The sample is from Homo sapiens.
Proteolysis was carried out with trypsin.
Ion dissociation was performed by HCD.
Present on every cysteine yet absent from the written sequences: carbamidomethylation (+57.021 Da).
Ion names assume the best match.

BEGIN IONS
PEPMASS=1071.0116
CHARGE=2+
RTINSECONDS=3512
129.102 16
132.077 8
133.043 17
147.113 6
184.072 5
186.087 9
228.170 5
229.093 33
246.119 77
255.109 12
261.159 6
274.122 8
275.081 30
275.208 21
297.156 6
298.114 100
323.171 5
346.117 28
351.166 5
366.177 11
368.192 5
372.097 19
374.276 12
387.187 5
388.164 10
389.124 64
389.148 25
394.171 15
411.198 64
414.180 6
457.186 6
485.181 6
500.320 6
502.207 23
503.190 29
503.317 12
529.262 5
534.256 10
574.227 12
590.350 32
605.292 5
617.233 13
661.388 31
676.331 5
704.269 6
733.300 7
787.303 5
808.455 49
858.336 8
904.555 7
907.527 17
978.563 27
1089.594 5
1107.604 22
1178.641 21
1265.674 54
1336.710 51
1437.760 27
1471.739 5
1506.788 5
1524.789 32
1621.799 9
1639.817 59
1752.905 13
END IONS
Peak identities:
  129.102 y1-H2O
  133.043 imm(C(cam))
  147.113 y1
  228.170 int. VK
  229.093 b2
  274.122 int. CI
  275.081 int. NC
  275.208 y2
  372.097 b3-NH3
  374.276 y3
  387.187 int. ASEV
  388.164 int. NCI
  389.124 b3
  389.148 int. CID
  485.181 b4-NH3
  502.207 b4
  503.190 int. NCID
  503.317 y4
  590.350 y5
  617.233 b5
  661.388 y6
  704.269 b6
  787.303 b7-H2O
  808.455 y7
  858.336 b8-H2O
  907.527 y8
  978.563 y9
  1089.594 y10-H2O
  1107.604 y10
  1178.641 y11
  1265.674 y12
  1336.710 y13
  1437.760 y14
  1506.788 y15-H2O
  1524.789 y15
  1621.799 y16-H2O
  1639.817 y16
  1752.905 y17
Peptide: (+43.01)-ANCIDSTASAEAVFASEVKK - 0.99
PTMs: carbamylation on the N-terminus
Mass error: -0.9 ppm
Cleavages seen: 18 of 19
Protein's organism: Homo sapiens
Neutral mass: 2140.009 Da
Order taken from the database: A1-N2